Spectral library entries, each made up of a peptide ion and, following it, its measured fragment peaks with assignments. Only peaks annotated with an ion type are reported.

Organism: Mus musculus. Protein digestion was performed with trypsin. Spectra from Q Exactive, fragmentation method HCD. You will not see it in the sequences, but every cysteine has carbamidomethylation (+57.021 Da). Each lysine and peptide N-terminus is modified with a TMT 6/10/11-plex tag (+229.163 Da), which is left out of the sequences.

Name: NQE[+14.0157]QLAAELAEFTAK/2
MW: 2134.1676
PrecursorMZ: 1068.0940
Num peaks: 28
102.06 3 Imm-E
120.08 8 Imm-F
201.09 4 int AE
230.17 100 whole tag
272.12 2 int QE[+14.0157]
316.22 10 a1+
344.21 38 b1+
376.28 45 y1+
444.28 17 a2+
447.31 25 y2+
472.27 44 b2+
548.36 24 y3+
587.34 13 a3+
598.30 3 b3-NH3+
615.33 36 b3+
695.43 19 y4+
715.39 10 a4+
726.36 5 b4-NH3+
743.39 45 b4+
824.47 7 y5+
828.48 9 a5+
856.47 27 b5+
895.51 10 y6+
927.51 22 b6+
998.55 12 b7+
1008.59 8 y7+
1059.58 4 precursor-NH3++
1127.59 11 b8+
Probability correct: 90%

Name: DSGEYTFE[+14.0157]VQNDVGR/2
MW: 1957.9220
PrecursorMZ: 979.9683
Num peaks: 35
112.09 7 Imm-R-NH3
120.08 17 Imm-F
136.08 5 Imm-Y
158.09 18 y1-NH3+
175.12 44 y1+
215.11 12 y2-NH3+
230.08 4 int ND
230.17 100 whole tag
232.14 11 y2+
329.15 6 int NDV
331.21 87 y3+
345.20 52 b1+
358.14 7 int QND
404.23 13 a2+
432.23 12 b2+
489.25 12 b3+
543.25 3 y5-NH3+
590.30 23 a4+
618.29 44 b4+
688.34 7 y6+
753.36 6 a5+
781.36 15 b5+
787.40 6 y7+
864.39 15 b6-H2O+
882.40 17 b6+
971.46 7 precursor-NH3++
1011.46 6 b7-H2O+
1029.47 12 b7+
1030.48 13 b7+ M+1
1077.53 4 y9+
1172.53 14 b8+
1178.58 7 y10+
1271.60 6 b9+
1341.64 6 y11+
1614.74 8 y14+
Probability correct: 90%

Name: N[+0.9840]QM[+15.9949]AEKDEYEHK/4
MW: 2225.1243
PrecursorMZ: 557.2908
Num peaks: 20
102.06 16 Imm-E
110.07 59 Imm-H
136.08 47 Imm-Y
230.17 95 whole tag
257.17 62 y2++
312.69 15 y3-H2O++
345.20 83 b1+
376.28 100 y1+
403.22 10 y4++
445.26 6 a2+
458.74 9 y5-H2O++
473.26 37 b2+
473.29 8 int KD
513.34 49 y2+
541.29 10 precursor-CH4SO++++
541.54 10 precursor-CH4SO++++ M+1
602.34 9 int EKD
624.37 8 y3-H2O+
642.38 12 y3+
673.37 7 int AEKD
Probability correct: 98%

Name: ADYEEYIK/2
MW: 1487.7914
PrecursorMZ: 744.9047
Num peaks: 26
136.08 6 Imm-Y
230.17 100 whole tag
273.21 17 a1+
293.11 4 int YE
301.21 27 b1+
376.28 63 y1+
416.23 85 b2+
422.16 4 int YEE
489.36 20 y2+
551.30 4 a3+
579.30 11 b3+
652.42 22 y3+
680.35 7 a4+
708.34 25 b4+
735.90 3 precursor-H2O++
781.47 10 y4+
809.39 8 a5+
837.38 32 b5+
892.50 2 y5-H2O+
910.51 6 y5+
972.45 9 a6+
1000.45 21 b6+
1073.57 11 y6+
1113.53 7 b7+
1188.60 3 y7+
1189.60 4 y7+ M+1
Probability correct: 99%